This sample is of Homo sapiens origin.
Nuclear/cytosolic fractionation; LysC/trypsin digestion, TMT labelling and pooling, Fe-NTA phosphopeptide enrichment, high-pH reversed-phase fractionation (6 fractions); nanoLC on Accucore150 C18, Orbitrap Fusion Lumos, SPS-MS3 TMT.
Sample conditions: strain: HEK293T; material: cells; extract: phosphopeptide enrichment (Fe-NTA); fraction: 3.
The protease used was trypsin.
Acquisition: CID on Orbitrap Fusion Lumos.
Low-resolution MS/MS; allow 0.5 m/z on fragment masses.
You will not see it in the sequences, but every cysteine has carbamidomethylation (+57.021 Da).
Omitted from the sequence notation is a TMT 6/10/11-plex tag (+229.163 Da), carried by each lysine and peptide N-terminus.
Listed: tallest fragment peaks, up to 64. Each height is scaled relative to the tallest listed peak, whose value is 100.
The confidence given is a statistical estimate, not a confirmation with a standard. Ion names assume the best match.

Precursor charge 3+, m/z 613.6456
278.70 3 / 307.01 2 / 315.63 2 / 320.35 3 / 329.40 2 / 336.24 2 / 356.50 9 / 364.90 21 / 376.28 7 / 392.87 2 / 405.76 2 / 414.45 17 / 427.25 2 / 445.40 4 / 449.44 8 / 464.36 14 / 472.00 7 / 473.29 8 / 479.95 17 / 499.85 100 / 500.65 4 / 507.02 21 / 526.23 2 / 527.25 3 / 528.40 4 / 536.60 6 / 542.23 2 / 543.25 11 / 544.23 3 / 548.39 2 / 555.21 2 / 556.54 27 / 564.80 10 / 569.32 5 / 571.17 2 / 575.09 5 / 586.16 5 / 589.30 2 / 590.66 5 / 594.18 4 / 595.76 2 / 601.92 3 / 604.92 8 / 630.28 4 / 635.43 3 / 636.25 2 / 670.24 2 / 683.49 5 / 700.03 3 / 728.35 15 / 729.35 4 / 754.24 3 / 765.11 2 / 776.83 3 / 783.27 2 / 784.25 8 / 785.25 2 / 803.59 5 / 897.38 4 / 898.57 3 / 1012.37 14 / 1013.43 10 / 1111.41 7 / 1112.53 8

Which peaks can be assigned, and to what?
* 376.28 = y1
* 543.25 = y2
* 728.35 = y4
* 364.90 = y4^2+
* 414.45 = y5^2+
* 528.40 = y7^2+
* 527.25 = b3
* 784.25 = b5
* 897.38 = b6
* 1012.37 = b7
* 507.02 = b7^2+
* 1111.41 = b8
* 556.54 = b8^2+
* 630.28 = y4-H3PO4
* 315.63 = y4-H3PO4^2+
* 683.49 = b11-H3PO4^2+
* 544.23 = y2 M+1
* 785.25 = b5 M+1
* 1013.43 = b7 M+1

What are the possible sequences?
PAEEQLDVGQS(ph)K
How sure: 99%

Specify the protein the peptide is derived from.
Centromere protein C (CENPC, Q03188), residues 429 to 440.

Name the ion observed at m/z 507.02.
That's b7^2+ at m/z 507.02, in other words the first 7 residues (PAEEQLD), charge 2+.

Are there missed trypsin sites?
Missed cleavages: none.